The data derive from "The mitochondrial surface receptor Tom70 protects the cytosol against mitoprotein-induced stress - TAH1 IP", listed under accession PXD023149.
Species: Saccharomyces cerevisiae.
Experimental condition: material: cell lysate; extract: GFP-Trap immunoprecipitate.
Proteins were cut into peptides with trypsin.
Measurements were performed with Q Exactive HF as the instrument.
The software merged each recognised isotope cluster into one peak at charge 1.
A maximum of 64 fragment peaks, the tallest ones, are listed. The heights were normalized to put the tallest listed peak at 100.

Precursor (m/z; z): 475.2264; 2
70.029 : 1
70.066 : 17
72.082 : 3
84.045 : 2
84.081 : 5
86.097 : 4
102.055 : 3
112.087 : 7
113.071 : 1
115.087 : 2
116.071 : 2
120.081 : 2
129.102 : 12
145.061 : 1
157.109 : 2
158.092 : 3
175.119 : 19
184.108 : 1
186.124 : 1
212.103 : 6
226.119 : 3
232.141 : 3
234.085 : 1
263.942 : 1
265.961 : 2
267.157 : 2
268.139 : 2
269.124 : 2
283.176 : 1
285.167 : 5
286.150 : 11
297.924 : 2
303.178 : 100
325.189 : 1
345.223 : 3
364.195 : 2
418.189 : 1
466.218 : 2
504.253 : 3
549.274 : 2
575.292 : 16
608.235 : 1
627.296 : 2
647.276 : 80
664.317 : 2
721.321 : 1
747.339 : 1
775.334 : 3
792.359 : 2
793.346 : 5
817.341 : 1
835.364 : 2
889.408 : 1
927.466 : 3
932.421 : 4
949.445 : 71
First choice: REDYPNR
Confidence: high
Lower-ranked matches: none
Formula: C39H60N14O14; Explained intensity: 53%; From protein: Succinate dehydrogenase [ubiquinone] flavoprotein subunit, mitochondrial (SDH1, Q00711); Measured neutral mass: 948.438 Da; Order not fixed by the main ion series: Y4-N6
Explained peaks:
- 70.066: P immonium
- 84.045: E-18 immonium
- 102.055: E immonium
- 112.087: R-17 immonium
- 157.109: y1-18
- 158.092: y1-17
- 175.119: y1
- 268.139: b2-18
- 269.124: b2-17
- 286.150: b2
- 466.218: precursor-18^2
- 549.274: y4
- 647.276: y5-17
- 747.339: a6
- 775.334: b6
- 793.346: y6
- 949.445: precursor